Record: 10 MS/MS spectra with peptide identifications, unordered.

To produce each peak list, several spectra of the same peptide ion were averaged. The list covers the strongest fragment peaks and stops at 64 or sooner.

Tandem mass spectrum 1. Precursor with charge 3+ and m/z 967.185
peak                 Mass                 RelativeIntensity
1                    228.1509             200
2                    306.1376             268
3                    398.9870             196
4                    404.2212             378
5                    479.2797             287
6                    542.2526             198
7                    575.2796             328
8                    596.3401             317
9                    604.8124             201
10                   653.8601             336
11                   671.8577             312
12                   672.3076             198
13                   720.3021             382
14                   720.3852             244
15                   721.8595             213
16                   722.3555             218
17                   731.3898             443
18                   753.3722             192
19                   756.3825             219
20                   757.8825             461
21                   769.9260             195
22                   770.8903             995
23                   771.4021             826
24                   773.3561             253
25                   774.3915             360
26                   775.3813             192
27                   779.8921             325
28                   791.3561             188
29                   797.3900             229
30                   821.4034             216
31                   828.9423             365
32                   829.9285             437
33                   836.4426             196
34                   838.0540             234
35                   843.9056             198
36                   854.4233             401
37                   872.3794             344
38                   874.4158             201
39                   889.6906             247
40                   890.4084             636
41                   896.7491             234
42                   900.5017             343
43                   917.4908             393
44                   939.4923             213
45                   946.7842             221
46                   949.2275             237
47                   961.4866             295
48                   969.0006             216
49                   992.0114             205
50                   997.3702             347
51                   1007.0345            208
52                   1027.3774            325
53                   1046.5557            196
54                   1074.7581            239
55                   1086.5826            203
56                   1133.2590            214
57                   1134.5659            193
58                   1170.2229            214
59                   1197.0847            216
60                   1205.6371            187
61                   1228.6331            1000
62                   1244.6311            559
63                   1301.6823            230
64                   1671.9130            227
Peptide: FSPEILSSAQAIGGTVLPDVVSDVLTQR - 90%
Calculated mass: 2898.5339 Da; Order not fixed by the main ion series: F1-S7, S8-I12, T15-L17, P18-V20, V21-S22, D23-L25, T26-R28
Fragment annotation: {"y11": 1228.6331, "y14++": 771.4021, "b12": 1244.6311, "y6": 731.3898, "y8": 917.4908, "y3": 404.2212, "b7": 774.3915, "precursor-NH3+++": 961.4866, "b13": 1301.6823, "b17": 1671.9130, "b7-H2O": 756.3825}

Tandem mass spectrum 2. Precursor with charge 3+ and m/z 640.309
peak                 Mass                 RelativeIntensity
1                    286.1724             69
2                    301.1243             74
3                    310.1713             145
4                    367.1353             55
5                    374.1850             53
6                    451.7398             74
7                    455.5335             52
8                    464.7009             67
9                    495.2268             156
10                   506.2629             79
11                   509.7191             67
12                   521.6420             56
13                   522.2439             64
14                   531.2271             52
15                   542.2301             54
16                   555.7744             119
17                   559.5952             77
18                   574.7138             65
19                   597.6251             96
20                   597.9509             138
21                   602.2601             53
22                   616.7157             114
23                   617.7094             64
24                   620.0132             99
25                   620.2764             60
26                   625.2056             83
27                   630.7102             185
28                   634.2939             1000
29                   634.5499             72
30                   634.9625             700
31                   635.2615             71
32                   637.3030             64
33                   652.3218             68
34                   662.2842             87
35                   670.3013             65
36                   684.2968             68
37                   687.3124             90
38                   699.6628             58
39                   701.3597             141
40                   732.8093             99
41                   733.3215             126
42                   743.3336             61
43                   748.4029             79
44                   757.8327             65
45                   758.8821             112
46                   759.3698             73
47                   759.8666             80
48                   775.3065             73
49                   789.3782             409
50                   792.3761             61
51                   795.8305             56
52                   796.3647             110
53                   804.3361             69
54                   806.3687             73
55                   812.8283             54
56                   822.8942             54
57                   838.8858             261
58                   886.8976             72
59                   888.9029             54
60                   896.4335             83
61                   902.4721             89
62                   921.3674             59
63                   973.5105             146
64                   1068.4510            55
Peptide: EIC[+57.0215]DKYHAIHNEVYK - 99%
Calculated mass: 1917.9043 Da; Order not fixed by the main ion series: E1-I2, N11-V13
Fragment annotation: {"b10++": 634.2939, "y6": 789.3782, "y13++": 838.8858, "y8": 973.5105, "y2": 310.1713, "y11++": 701.3597, "y9++": 555.7744, "y12++": 758.8821, "b13-H2O++": 796.3647, "y7": 902.4721, "y13+++": 559.5952, "y7++": 451.7398, "b14++": 886.8976, "y5": 652.3218, "b7-H2O++": 464.7009, "y10++": 637.3030}

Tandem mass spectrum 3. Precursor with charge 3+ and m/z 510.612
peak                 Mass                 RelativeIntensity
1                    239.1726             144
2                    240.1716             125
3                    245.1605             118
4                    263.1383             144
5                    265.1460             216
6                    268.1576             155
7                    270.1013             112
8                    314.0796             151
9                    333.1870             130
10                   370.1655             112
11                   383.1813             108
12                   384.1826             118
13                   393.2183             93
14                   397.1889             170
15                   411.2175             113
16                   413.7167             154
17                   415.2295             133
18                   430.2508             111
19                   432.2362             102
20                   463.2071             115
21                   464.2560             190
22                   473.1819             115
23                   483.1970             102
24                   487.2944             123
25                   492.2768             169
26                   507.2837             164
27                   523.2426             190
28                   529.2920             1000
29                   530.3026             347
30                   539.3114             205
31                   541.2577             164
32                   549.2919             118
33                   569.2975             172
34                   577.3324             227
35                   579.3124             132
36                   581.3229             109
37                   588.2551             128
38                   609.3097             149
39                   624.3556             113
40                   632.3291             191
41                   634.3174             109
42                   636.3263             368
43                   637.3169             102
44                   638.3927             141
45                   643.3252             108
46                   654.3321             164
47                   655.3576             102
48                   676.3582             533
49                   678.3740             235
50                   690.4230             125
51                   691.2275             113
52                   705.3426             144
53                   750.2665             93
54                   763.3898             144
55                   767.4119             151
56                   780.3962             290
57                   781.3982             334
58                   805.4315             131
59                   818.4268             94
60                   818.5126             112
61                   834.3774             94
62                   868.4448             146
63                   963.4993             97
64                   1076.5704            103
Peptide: GPLGELSLSFPGDLK - 99%
Calculated mass: 1528.8137 Da; Order not fixed by the main ion series: G1-L3, G4-E5, G12-K15
Fragment annotation: {"y5": 529.2920, "y6": 676.3582, "b7-H2O": 636.3263, "y5 isotope": 530.3026, "y5++": 265.1460, "b7": 654.3321, "b3": 268.1576, "b8": 767.4119, "y7": 763.3898, "a3": 240.1716, "b6-H2O": 549.2919, "int(PGD)": 270.1013, "int(PGDL)": 383.1813, "y10": 1076.5704, "y4": 432.2362, "y9": 963.4993}

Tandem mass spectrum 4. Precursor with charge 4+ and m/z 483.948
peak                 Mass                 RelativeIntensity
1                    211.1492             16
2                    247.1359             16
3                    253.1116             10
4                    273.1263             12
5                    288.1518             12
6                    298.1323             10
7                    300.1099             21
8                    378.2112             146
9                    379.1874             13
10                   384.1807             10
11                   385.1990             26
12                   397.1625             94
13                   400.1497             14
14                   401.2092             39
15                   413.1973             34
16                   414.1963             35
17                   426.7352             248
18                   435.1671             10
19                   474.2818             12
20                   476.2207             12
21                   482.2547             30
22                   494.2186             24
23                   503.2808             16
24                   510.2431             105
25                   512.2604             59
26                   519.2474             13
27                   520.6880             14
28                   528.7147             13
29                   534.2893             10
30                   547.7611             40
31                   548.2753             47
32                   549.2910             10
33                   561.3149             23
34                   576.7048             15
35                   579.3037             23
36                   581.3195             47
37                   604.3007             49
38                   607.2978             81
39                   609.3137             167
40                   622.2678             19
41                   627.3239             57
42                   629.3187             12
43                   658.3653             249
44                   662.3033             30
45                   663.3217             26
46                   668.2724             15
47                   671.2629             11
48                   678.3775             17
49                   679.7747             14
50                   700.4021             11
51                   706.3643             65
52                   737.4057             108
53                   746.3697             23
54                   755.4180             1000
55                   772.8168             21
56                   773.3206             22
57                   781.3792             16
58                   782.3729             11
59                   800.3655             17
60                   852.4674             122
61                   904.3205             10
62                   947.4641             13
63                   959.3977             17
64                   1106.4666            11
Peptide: GESN[+0.9840]WDHFC[+57.0215]HNFPER - 90%
Calculated mass: 1931.7645 Da; Protein: 4-hydroxy-7-methoxy-3-oxo-3,4-dihydro-2H-1,4-benzoxazin-2-yl glucoside beta-D-glucosidase 2, chloroplastic (GLU2, Q41761); Order not fixed by the main ion series: G1-N4, C9-H10, P13-R15
Fragment annotation: {"y4": 548.2753, "y3": 401.2092, "y5": 662.3033, "y11++ isotope": 773.3206, "y11++": 772.8168, "y9++": 622.2678, "y7": 959.3977, "y10++": 679.7747, "y10-NH3++": 671.2629, "y8": 1106.4666, "y3-NH3": 384.1807}

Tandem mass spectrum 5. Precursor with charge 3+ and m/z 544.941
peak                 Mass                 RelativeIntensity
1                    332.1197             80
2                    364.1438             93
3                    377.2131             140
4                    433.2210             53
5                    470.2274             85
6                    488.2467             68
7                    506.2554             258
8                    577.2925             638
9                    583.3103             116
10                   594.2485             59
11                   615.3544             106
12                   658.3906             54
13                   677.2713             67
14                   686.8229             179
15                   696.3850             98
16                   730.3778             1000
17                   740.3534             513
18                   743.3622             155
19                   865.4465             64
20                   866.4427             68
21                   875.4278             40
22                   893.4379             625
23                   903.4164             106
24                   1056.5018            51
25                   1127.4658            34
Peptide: FLRPTDYYAEMVK - 99%
Calculated mass: 1631.8018 Da; Order not fixed by the main ion series: R3-T5, M11-K13
Fragment annotation: {"b6": 730.3778, "y5": 577.2925, "b7": 893.4379, "y6": 740.3534, "y4": 506.2554, "y11++": 686.8229, "y12++": 743.3622, "y3": 377.2131, "b5": 615.3544, "y7": 903.4164, "int(YAE)": 364.1438, "int(RPTD)": 470.2274, "int(AEM)": 332.1197, "y4-H2O": 488.2467, "a7 isotope": 866.4427, "a7": 865.4465, "b8": 1056.5018, "b7-H2O": 875.4278}

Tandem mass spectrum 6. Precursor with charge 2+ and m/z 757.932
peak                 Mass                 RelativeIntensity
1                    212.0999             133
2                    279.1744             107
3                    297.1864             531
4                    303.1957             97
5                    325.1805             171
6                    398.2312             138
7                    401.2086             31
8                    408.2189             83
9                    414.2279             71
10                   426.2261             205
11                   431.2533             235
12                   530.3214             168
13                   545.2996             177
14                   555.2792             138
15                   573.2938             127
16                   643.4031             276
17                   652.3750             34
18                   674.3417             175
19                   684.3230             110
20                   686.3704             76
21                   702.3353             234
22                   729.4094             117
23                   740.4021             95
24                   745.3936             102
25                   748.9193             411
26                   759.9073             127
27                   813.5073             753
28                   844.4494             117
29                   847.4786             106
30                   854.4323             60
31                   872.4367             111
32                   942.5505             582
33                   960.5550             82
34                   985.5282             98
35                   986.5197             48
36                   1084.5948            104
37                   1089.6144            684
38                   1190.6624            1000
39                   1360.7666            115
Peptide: GPGITFEGLLVQGVK - 99%
Calculated mass: 1513.8504 Da; Order not fixed by the main ion series: G8-L9, G13-K15
Fragment annotation: {"y11": 1190.6624, "y8": 813.5073, "y10": 1089.6144, "y9": 942.5505, "a4": 297.1864, "precursor-H2O++": 748.9193, "y6": 643.4031, "y4": 431.2533, "b7": 702.3353, "b5": 426.2261, "a6": 545.2996, "a7": 674.3417, "b4": 325.1805, "y5": 530.3214, "a5": 398.2312, "b6-H2O": 555.2792, "b3": 212.0999, "b6": 573.2938, "y14++": 729.4094, "a9": 844.4494, "y13": 1360.7666, "b9": 872.4367, "b7-H2O": 684.3230, "b11": 1084.5948, "b10": 985.5282, "y3": 303.1957, "b5-H2O": 408.2189, "y4-NH3": 414.2279, "b9-H2O": 854.4323, "b10 isotope": 986.5197, "y12++": 652.3750}

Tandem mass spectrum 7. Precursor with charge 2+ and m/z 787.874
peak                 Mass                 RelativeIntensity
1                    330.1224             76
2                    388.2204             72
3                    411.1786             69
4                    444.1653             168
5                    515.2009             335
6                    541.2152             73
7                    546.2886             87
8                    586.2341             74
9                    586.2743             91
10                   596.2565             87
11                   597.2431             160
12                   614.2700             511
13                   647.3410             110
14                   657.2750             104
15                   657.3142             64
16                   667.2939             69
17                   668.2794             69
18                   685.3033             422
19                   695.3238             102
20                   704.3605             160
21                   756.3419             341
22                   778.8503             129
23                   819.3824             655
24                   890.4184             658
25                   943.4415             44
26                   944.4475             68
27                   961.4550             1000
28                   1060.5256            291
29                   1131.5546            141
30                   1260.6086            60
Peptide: GQEEAVAAN[+0.9840]GTGTGVGR - 99%
Calculated mass: 1573.7332 Da; Order not fixed by the main ion series: G1-Q2, G12-T13, G14-R17
Fragment annotation: {"y11": 961.4550, "y10": 890.4184, "y9": 819.3824, "b6": 614.2700, "b7": 685.3033, "b8": 756.3419, "b5": 515.2009, "y12": 1060.5256, "b4": 444.1653, "y8": 704.3605, "b6-NH3": 597.2431, "y13": 1131.5546, "precursor-H2O++": 778.8503, "y7": 647.3410, "y15++": 695.3238, "a6": 586.2743, "y6": 546.2886, "b6-H2O": 596.2565, "int(EEA)": 330.1224, "y4": 388.2204, "b7-NH3": 668.2794, "b7-H2O": 667.2939, "a7": 657.3142, "y14": 1260.6086, "y11-H2O": 943.4415}

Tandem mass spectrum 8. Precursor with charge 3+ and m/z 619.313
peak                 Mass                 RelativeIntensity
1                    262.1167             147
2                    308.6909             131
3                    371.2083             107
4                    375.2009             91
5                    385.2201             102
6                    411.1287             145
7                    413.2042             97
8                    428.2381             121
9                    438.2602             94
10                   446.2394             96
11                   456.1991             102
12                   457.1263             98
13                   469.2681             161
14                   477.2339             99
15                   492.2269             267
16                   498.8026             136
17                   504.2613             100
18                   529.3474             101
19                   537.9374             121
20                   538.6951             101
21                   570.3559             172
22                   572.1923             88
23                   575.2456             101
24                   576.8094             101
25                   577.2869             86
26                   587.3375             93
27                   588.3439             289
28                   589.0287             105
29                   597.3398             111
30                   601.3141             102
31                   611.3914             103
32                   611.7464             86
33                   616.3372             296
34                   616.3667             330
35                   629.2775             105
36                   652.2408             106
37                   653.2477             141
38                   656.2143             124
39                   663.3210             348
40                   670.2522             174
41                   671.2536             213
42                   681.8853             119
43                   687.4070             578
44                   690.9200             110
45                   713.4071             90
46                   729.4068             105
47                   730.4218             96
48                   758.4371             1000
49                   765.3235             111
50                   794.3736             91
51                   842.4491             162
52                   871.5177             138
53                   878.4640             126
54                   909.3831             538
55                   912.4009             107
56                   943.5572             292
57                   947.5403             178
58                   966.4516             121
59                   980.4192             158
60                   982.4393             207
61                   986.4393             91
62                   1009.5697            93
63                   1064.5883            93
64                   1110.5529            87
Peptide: FNLAAVIFADMSGTEAAK - 99%
Calculated mass: 1854.9186 Da; Order not fixed by the main ion series: F1-N2, A5-V6, S12-K18
Fragment annotation: {"y9": 909.3831, "y7": 663.3210, "b6": 616.3372, "a6": 588.3439, "b9": 947.5403, "y10": 980.4192, "b2": 262.1167, "b4-H2O": 428.2381, "b7": 729.4068, "b4": 446.2394, "b7 isotope": 730.4218, "b3": 375.2009, "y8": 794.3736}

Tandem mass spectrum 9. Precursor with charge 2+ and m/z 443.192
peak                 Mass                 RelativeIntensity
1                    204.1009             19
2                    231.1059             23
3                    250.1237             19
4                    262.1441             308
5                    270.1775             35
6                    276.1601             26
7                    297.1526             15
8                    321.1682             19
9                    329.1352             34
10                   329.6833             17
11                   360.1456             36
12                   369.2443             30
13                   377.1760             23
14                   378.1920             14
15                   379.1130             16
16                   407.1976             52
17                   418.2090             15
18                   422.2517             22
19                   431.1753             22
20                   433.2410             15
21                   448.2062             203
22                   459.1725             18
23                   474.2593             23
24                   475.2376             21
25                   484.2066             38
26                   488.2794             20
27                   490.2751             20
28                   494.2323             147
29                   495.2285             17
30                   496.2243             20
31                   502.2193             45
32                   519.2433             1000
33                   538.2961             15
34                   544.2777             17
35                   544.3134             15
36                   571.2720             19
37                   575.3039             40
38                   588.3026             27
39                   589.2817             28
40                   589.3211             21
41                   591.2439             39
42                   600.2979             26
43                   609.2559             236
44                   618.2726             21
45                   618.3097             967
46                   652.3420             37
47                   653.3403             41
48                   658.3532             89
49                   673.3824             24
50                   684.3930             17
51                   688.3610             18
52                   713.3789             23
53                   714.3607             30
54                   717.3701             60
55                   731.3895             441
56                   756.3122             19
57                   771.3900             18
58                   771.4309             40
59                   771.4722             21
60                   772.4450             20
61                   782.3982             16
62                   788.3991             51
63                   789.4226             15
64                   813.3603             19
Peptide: EFDSMTR - 90%
Calculated mass: 884.3698 Da; Order not fixed by the main ion series: T6-R7
Fragment annotation: {"y5": 609.2559, "y4": 494.2323, "y3": 407.1976, "y5-H2O": 591.2439, "y2": 276.1601, "y6": 756.3122, "y4 isotope": 495.2285}

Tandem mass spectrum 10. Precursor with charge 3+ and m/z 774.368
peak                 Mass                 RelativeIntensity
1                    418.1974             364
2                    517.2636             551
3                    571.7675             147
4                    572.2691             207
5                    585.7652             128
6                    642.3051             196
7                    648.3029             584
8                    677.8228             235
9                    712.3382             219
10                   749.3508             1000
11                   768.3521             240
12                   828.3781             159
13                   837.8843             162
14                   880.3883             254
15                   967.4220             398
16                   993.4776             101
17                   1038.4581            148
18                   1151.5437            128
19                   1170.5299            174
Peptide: GDYDGALEHLVLASMTMVAN[+0.9840]GR - 90%
Calculated mass: 2320.0828 Da; Order not fixed by the main ion series: G1-Y3, D4-V11, A19-R22
Fragment annotation: {"y7": 749.3508, "y6": 648.3029, "y5": 517.2636, "y9": 967.4220, "y4": 418.1974, "y8": 880.3883, "precursor-H2O+++": 768.3521, "b13++": 677.8228, "b14-H2O++": 712.3382, "b12++": 642.3051, "b11": 1170.5299, "b16-H2O++": 828.3781, "y10": 1038.4581, "b11++": 585.7652, "y11": 1151.5437, "y19++": 993.4776}

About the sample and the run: The sample was prepared from Zea mays. The technique used to fragment the peptides was CID.